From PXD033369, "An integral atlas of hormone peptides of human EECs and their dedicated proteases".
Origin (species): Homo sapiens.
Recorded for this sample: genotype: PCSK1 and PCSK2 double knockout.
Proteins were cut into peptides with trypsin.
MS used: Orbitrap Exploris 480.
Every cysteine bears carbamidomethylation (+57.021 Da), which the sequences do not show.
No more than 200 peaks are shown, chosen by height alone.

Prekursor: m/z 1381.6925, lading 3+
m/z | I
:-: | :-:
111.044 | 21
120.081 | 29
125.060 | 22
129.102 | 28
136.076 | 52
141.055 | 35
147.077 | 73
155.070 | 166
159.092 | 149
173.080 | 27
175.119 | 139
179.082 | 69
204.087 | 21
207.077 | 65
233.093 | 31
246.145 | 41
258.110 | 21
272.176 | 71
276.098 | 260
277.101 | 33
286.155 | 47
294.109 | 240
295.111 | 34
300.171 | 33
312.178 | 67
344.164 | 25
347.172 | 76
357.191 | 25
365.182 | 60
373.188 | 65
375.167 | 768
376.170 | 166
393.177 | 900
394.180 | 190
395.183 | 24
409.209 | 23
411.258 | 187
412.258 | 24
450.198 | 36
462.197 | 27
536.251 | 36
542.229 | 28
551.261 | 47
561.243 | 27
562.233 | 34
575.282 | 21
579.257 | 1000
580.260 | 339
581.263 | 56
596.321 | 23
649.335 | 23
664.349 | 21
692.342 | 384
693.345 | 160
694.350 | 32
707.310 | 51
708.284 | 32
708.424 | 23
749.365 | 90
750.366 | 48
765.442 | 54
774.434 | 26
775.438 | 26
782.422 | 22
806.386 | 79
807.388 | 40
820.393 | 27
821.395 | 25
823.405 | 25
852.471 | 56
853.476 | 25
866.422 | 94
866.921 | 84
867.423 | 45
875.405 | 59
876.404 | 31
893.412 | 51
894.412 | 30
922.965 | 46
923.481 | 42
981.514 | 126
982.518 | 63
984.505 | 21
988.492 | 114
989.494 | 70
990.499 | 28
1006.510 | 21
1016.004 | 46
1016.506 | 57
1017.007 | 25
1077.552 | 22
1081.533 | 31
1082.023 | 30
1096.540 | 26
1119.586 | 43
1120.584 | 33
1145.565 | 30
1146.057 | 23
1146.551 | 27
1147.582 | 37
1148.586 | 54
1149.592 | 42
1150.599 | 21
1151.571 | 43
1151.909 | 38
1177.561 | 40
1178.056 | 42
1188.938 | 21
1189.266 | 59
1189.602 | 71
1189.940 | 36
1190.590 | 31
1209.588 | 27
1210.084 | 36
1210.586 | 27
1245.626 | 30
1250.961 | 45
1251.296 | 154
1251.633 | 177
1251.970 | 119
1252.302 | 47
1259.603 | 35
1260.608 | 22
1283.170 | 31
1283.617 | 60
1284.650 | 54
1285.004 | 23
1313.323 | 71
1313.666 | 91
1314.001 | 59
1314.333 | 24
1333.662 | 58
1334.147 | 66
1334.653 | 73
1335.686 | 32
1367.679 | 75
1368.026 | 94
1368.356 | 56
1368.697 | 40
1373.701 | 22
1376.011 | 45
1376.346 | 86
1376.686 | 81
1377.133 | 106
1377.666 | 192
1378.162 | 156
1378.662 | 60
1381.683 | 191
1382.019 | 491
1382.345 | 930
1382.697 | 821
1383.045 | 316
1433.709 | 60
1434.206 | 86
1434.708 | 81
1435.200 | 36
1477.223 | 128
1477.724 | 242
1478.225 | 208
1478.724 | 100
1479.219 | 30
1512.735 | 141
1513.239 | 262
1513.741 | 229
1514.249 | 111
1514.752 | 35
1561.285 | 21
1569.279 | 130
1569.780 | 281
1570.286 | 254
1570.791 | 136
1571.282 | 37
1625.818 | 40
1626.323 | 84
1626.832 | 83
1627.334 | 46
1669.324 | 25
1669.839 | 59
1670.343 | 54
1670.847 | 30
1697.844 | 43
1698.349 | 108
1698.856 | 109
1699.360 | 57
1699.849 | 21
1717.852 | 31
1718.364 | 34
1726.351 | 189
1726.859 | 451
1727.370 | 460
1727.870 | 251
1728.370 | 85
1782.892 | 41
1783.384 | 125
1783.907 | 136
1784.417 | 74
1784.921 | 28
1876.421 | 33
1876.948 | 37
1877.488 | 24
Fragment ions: 579.257 is b4, 1382.345 is prec³⁺ 13C2, 393.177 is b3, 375.167 is b3-H2O, 1382.019 is prec³⁺ 13C, 1727.370 is y31²⁺ 13C2, 1726.859 is y31²⁺ 13C, 692.342 is b5, 580.260 is b4 13C, 1569.780 is y27²⁺ 13C, 1513.239 is y26²⁺ 13C, 276.098 is b2-H2O, 1570.286 is y27²⁺ 13C2, 1727.870 is y31²⁺ 13C3, 1477.724 is y25²⁺ 13C, 294.109 is b2, 1513.741 is y26²⁺ 13C2, 1478.225 is y25²⁺ 13C2, 1381.683 is prec³⁺, 394.180 is b3 13C, 1726.351 is y31²⁺, 1251.633 is y33³⁺ 13C2, 376.170 is b3-H2O 13C, 693.345 is b5 13C, 1251.296 is y33³⁺ 13C, 159.092 is W immonium, 1512.735 is y26²⁺, 175.119 is y1, 1570.791 is y27²⁺ 13C3, 1569.279 is y27²⁺, 1477.223 is y25²⁺, 981.514 is y9, 1783.384 is y32²⁺ 13C, 1251.970 is y33³⁺ 13C3, 988.492 is b9-H2O, 1514.249 is y26²⁺ 13C3, 1698.856 is y30²⁺ 13C2, 1698.349 is y30²⁺ 13C, 1478.724 is y25²⁺ 13C3, 866.422 is y15²⁺, 749.365 is b6, 1376.346 is prec-NH3³⁺ 13C, 1434.206 is y24²⁺ 13C, 1626.323 is y28²⁺ 13C, 866.921 is y15²⁺ 13C, 1626.832 is y28²⁺ 13C2, 1376.686 is prec-NH3³⁺ 13C2, 1434.708 is y24²⁺ 13C2, 806.386 is b7, 272.176 is internal WI-CO, 989.494 is b9-H2O 13C, 179.082 is a1, 312.178 is y2, 373.188 is internal SVW, 207.077 is b1, 982.518 is y9 13C, 365.182 is a3, 1433.709 is y24²⁺, 875.405 is b8-H2O, 1669.839 is y29²⁺ 13C, 1016.506 is y17²⁺ 13C, 1699.360 is y30²⁺ 13C3, 581.263 is b4 13C2, 852.471 is y8, 1670.343 is y29²⁺ 13C2, 765.442 is y7, 136.076 is Y immonium, 893.412 is b8, 750.366 is b6 13C, 286.155 is internal VW, 551.261 is a4, 1627.334 is y28²⁺ 13C3, 922.965 is y16²⁺, 1016.004 is y17²⁺, 1376.011 is prec-NH3³⁺, 867.423 is y15²⁺ 13C2, 1250.961 is y33³⁺, 1697.844 is y30²⁺, 1119.586 is b10, 1782.892 is y32²⁺, 807.388 is b7 13C, 1625.818 is y28²⁺, 1210.084 is y20²⁺ 13C, 1435.200 is y24²⁺ 13C3, 1259.603 is y11, 1718.364 is y31-NH3²⁺ 13C, 295.111 is b2 13C, 300.171 is internal WI, 1120.584 is b10 13C, 277.101 is b2-H2O 13C, 694.350 is b5 13C2, 1717.852 is y31-NH3²⁺, 1081.533 is y18²⁺, 876.404 is b8-H2O 13C, 894.412 is b8 13C, 1670.847 is y29²⁺ 13C3, 120.081 is F immonium, 990.499 is b9-H2O 13C2, 561.243 is b4-H2O, 1209.588 is y20²⁺, 1210.586 is y20²⁺ 13C2, 1096.540 is y10, 1017.007 is y17²⁺ 13C2, 1669.324 is y29²⁺, 357.191 is internal WIG, 853.476 is y8 13C, 395.183 is b3 13C2, 708.424 is y6, 1260.608 is y11 13C, 664.349 is a5, 258.110 is internal QE, 1006.510 is b9
Candidate: (+43.01)-YSVWIGGSILASLSTFQQMWISKQEYDESGPSIVHR [0.90]
Monoisotopic mass: 4142.0208 Da; Share of listed intensity explained: 73%; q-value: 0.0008; Order taken from the database: L13-F16, S22-E25, P31-V34